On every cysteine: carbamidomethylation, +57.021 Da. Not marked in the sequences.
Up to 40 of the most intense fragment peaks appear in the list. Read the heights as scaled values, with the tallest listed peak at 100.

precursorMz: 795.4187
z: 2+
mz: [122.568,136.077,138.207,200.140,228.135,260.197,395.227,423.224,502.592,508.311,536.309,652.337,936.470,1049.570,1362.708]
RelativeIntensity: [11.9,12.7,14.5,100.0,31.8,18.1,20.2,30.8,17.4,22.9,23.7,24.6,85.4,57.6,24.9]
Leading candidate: NIANQLNAVEGGVYK - very likely
Modified residues: none; Formula: C69H112N20O23; Calculated mass: 1588.8209 Da; Explained intensity: 68%; Cleavages seen: 4 of 14; From protein: Regulatory protein zeste (LOC113496231, A0A7E5VSF4); Position in protein: 40-54; Residues whose order the peaks leave open: N1-I2, A3-Q5, N7-V9, E10-K15
Fragment annotation:
  136.08 immonium Y
  200.14 a(2)
  228.14 b(2)
  652.34 y(6)
  936.47 y(9)
  1049.57 y(10)
  1362.71 y(13)

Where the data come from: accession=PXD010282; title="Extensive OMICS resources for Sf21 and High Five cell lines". The study's record names Spodoptera frugiperda and Trichoplusia ni. Recorded for this sample: strain: High Five; material: cells; extract: tryptic peptides, high pH reversed-phase prefractionated; method: MaxQuant Andromeda peak list, HCD FTMS. Proteins were subjected to digestion with trypsin. The peak lists were processed by MaxQuant, which moves fragments of known charge to their 1+ m/z.